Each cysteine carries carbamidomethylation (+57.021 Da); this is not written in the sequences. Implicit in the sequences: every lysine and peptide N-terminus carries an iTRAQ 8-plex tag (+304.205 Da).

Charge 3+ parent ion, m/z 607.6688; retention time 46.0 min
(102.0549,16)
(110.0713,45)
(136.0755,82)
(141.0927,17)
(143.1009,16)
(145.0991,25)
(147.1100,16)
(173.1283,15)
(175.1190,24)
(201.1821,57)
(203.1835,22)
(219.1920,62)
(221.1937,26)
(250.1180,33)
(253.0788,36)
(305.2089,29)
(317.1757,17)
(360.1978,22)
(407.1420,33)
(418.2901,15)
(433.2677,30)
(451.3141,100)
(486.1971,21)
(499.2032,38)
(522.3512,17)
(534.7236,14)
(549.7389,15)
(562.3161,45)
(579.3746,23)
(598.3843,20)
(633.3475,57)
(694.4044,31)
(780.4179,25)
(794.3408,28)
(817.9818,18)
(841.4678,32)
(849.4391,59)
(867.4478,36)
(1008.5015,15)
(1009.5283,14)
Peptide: QEAFSIFDQK
Confidence: firm
Mods: only the fixed ones | Molecular formula: C69[13C]14H129N19[15N]2O24 | Theoretical neutral mass: 1819.9930 Da | Cleavages seen: 9 of 9 | Protein match: Myosin essential light chain (C7M84_001377, A0A3R7N886) | Residues the ladder does not order: none
Annotated peaks: 102.05 (immonium E) | 305.21 (whole tag) | 433.27 (b1) | 451.31 (y1) | 562.32 (b2) | 579.37 (y2) | 633.35 (b3) | 694.40 (y3) | 780.42 (b4) | 841.47 (y4) | 849.44 (b5-H2O) | 867.45 (b5)

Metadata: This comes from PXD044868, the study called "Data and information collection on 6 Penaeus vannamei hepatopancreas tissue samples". The sample under study is from Penaeus vannamei. Recorded for this sample: material: hepatopancreas; treatment: white spot syndrome virus infection; time: 12 h post infection. Digested with trypsin. MS instrument: Q Exactive HF.